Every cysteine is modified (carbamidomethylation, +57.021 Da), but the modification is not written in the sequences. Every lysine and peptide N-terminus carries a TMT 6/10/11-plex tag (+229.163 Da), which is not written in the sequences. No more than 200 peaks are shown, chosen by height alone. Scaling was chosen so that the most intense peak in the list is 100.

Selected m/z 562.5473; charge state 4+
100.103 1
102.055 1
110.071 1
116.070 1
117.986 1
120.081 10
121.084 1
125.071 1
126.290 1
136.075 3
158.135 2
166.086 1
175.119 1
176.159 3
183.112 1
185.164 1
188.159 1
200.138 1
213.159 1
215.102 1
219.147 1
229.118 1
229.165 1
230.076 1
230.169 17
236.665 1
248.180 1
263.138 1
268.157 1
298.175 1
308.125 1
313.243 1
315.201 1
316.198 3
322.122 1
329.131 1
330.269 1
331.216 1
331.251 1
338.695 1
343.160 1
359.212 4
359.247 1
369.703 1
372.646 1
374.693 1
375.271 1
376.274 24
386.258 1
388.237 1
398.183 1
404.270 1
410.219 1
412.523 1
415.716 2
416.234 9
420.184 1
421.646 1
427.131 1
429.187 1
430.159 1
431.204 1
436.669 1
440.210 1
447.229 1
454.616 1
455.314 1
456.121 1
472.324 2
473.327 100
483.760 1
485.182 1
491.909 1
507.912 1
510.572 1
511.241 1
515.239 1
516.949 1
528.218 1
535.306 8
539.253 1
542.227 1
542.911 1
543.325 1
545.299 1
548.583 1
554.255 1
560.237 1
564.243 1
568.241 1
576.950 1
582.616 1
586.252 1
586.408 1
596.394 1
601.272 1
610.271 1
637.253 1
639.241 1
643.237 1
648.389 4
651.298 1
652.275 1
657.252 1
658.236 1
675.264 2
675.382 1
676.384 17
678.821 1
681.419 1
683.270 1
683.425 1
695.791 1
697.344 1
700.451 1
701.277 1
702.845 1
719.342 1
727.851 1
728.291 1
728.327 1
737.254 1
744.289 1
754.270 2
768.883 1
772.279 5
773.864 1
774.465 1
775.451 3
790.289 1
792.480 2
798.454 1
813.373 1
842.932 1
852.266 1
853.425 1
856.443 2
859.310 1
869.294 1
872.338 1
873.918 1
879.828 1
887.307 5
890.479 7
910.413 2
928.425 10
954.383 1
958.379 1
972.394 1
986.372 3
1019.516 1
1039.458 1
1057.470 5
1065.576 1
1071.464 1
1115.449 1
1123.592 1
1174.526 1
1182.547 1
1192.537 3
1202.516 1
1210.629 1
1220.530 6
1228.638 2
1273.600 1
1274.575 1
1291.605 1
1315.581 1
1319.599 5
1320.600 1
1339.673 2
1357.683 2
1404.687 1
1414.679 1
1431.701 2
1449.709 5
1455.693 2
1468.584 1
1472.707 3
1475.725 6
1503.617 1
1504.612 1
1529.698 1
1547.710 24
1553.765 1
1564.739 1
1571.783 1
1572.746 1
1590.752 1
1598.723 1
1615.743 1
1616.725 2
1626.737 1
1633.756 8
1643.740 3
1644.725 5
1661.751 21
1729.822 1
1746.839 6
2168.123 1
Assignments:
376.274 y1 +K
473.327 y2 +P
586.408 y3 +I
700.451 y4 +N
853.425 y5 +D(+37.95)
483.760 y6^2 +L
1065.576 y7 +V
1228.638 y8 +Y
1357.683 y9 +E
1472.707 y10 +D
1571.783 y11 +V
842.932 y12^2 +L
359.212 b1 +E
416.234 b2 +G
676.384 b4 +FL
775.451 b5 +V
890.479 b6 +D
1019.516 b7 +E
1547.710 b11
1661.751 b12 +N
359.247 y1-NH3
455.314 y2-H2O
683.425 y4-NH3
1210.629 y8-H2O
1339.673 y9-H2O
1455.693 y10-NH3
727.851 y10-H2O^2
1553.765 y11-H2O
1529.698 b11-H2O
1643.740 b12-H2O
1644.725 b12-NH3
331.216 a1
388.237 a2
535.306 a3
648.389 a4
1633.756 a12
185.164 internal LV-CO
213.159 internal LV
215.102 internal VD
263.138 internal YV
102.055 imm E
120.081 imm F
136.075 imm Y
230.169 tag ion
121.084 imm F isotope
Assignment: EGFLVDEYVLDNIPK and a calcium ion in place of two protons (+37.947 Da), position not fixed by the fragments
Reliability: 0.90
Protein match: WASH complex subunit strumpellin (NEMVEDRAFT_v1g105068, A7S567) | Position in protein: 347-361 | Observed mass: 2246.160 Da

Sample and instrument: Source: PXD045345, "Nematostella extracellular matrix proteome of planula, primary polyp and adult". Organism(s): Nematostella vectensis. Conditions of this sample: material: decellularized mesoglea (extracellular matrix). Digestion was done with trypsin. MS instrument: Q Exactive.